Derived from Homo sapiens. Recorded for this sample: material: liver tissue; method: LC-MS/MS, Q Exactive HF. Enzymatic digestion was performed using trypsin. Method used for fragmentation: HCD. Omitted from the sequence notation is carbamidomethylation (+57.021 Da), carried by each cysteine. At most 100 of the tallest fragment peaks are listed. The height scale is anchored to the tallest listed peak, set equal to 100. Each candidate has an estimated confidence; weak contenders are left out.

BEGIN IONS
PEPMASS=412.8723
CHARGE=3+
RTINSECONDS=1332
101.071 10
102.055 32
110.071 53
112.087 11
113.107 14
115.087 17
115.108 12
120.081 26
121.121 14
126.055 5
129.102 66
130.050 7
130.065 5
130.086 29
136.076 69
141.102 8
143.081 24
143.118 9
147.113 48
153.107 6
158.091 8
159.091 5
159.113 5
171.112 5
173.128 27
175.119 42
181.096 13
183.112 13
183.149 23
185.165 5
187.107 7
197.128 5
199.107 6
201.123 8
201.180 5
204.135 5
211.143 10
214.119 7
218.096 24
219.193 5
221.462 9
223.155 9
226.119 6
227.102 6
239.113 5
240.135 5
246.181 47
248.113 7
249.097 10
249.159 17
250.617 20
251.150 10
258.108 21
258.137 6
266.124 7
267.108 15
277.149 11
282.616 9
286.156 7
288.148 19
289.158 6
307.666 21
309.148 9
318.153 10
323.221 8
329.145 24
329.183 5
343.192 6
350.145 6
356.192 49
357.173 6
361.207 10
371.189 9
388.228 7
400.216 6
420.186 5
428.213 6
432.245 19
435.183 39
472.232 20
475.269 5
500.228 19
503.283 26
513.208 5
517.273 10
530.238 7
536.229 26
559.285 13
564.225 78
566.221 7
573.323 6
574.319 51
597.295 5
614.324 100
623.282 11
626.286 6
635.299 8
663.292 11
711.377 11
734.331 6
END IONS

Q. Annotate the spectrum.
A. y1 = 147.113 | y2 = 246.181 | y3 = 361.207 | y4 = 432.245 | y5 = 503.283 | y6 = 574.319 | b2 = 288.148 | b3 = 435.183 | b3²⁺ = 218.096 | b4 = 564.225 | b4²⁺ = 282.616 | b5 = 663.292 | b6 = 734.331 | y1-H2O = 129.102 | y1-NH3 = 130.086 | b4-CH4SO = 500.228 | a4 = 536.229 | a5 = 635.299 | int AAA = 214.119 | int AAD = 258.108 | int AAAD = 329.145 | int AADV = 357.173 | int EVAA = 371.189 | imm E = 102.055 | imm R-NH3 = 112.087

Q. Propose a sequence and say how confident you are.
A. RMM(+15.99)EVAAADVK (0.95)

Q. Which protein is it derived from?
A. Cytosolic non-specific dipeptidase (CNDP2, Q96KP4), residues 43 to 53.

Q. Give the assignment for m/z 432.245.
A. Ion y4 is the peak at m/z 432.245: the last 4 residues (ADVK), charge 1+.

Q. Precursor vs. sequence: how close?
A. We calculate m/z 412.8740, so the error is -4.2 ppm.